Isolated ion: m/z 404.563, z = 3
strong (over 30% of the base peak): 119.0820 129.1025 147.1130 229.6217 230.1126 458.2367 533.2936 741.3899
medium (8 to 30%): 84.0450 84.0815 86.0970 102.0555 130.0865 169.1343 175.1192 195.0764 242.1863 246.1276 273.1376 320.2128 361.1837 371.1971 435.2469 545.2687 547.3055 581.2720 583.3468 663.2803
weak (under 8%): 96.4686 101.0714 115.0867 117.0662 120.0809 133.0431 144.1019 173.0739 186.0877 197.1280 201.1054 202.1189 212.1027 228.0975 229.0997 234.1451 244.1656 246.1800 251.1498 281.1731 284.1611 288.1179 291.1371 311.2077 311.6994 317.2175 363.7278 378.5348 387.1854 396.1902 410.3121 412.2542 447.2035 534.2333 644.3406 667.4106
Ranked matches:
* TQIKPVSPGER - 99%
Modifications: none
Formula: C52H90N16O17
Intensity explained: 51%
Backbone bonds with an ion: 8 of 10
Organism: Pristionchus pacificus
Precursor neutral mass: 1210.667 Da
Order taken from the database: T1-Q2, G9-E10
Peak labels:
84.05: immonium E-H2O
84.08: immonium K-NH3
86.10: immonium L/I
101.07: immonium Q
102.06: immonium E
169.13: internal PV-CO
175.12: y(1)
197.13: internal PV
202.12: a(2)
212.10: b(2)-H2O
229.62: y(4)^2
230.11: b(2)
242.19: internal IK
273.14: y(5)^2
284.16: internal PVS
361.18: y(3)
371.20: y(7)^2
412.25: internal KPVS
435.25: y(8)^2
458.24: y(4)
545.27: y(5)
547.31: y(10)-NH3^2
644.34: y(6)
667.41: b(6)
741.39: y(7)

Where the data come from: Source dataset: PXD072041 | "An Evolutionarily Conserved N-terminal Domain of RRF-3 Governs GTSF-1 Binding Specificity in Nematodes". Species listed for the study: Caenorhabditis briggsae and Pristionchus pacificus. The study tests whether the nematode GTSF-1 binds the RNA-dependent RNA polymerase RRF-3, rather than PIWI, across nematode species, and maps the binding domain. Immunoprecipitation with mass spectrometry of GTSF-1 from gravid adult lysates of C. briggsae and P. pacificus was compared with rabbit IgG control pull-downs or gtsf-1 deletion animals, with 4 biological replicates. Sample details: material: whole animals (gravid adults); genotype: wild type; treatment: IgG control (rabbit IgG); time: adult; extract: immunoprecipitation. Protein digestion was performed with trypsin. These are HCD spectra acquired on Q Exactive Plus.